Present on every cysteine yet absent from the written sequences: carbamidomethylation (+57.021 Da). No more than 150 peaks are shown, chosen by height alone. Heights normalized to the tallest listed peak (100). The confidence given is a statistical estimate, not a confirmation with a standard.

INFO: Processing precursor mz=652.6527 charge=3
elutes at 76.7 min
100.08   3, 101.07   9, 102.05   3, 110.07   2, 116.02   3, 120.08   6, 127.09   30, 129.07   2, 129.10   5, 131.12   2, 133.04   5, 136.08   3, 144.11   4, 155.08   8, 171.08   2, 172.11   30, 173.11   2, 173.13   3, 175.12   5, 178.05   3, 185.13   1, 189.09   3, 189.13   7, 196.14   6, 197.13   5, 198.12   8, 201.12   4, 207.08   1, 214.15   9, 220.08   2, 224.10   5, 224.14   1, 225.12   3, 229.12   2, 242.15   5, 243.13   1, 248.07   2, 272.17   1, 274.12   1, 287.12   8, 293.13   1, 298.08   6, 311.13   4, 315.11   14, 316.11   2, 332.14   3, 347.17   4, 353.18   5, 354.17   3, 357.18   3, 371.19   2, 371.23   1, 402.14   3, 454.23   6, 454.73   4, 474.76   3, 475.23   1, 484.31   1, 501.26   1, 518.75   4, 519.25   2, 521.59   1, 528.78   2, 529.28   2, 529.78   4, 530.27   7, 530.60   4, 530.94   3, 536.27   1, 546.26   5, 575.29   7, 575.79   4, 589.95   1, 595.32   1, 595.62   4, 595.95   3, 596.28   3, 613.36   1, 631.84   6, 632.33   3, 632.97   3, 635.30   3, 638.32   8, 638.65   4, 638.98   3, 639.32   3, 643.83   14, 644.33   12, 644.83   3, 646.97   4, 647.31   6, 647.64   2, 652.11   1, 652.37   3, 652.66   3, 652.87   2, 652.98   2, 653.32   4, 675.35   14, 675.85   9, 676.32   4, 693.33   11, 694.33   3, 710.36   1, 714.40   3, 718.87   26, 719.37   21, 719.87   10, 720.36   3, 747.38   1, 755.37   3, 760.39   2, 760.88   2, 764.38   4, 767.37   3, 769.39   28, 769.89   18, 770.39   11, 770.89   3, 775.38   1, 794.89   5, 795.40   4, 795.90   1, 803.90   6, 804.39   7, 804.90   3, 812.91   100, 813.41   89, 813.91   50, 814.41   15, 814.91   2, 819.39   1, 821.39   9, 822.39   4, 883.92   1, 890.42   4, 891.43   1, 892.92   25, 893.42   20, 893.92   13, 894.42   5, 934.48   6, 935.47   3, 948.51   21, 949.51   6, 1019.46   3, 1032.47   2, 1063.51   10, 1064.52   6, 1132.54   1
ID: [Carbamyl]-KCSTSSLLEACTFRRP, probability 0.99
Elemental formula: C80H134N26O27S2; Mass error: +0.5 ppm; Backbone bonds with an ion: 9 of 15; Source protein: Serotransferrin (TF, P02787); Taxon: Homo sapiens; Measured neutral mass: 1954.936 Da; Residues whose order the peaks leave open: A10-P16
Peak assignments: 454.23 y7 2+ | 518.75 y8 2+ | 575.29 y9 2+ | 631.84 y10 2+ | 675.35 y11 2+ | 718.87 y12 2+ | 769.39 y13 2+ | 812.91 y14 2+ | 892.92 y15 2+ | 595.62 y15 3+ | 172.11 b1 | 332.14 b2 | 819.39 y6-NH3 | 890.42 y7-NH3 | 760.39 y13-H2O 2+ | 760.88 y13-NH3 2+ | 803.90 y14-H2O 2+ | 804.39 y14-NH3 2+ | 883.92 y15-H2O 2+ | 315.11 b2-NH3 | 402.14 b3-NH3 | 1032.47 b9-NH3 | 144.11 a1 | 646.97 parent-NH3 3+ | 171.08 internal ST-H2O | 173.13 internal SL-CO | 189.09 internal ST | 201.12 internal SL | 220.08 internal CS-CO | 225.12 internal LE-H2O | 243.13 internal LE | 248.07 internal CS | 102.05 immonium E | 120.08 immonium F | 133.04 immonium C(cam) | 173.11 b1 M+1 | 316.11 b2-NH3 M+1 | 454.73 y7 2+ M+1 | 519.25 y8 2+ M+1 | 575.79 y9 2+ M+1 | 595.95 y15 3+ M+1 | 596.28 y15 3+ M+2 | 632.33 y10 2+ M+1 | 647.31 parent-NH3 3+ M+1 | 647.64 parent-NH3 3+ M+2 | 675.85 y11 2+ M+1 | 719.37 y12 2+ M+1 | 719.87 y12 2+ M+2 | 769.89 y13 2+ M+1 | 770.39 y13 2+ M+2 | 770.89 y13 2+ M+3 | 813.41 y14 2+ M+1 | 813.91 y14 2+ M+2 | 814.41 y14 2+ M+3 | 891.43 y7-NH3 M+1 | 893.42 y15 2+ M+1 | 893.92 y15 2+ M+2

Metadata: Source species: Homo sapiens. Experimental condition: material: UPS1 protein standard spike-in; dose: 600 fmol UPS1; method: Q Exactive shotgun LC-MS/MS. The technique used to fragment the peptides was HCD.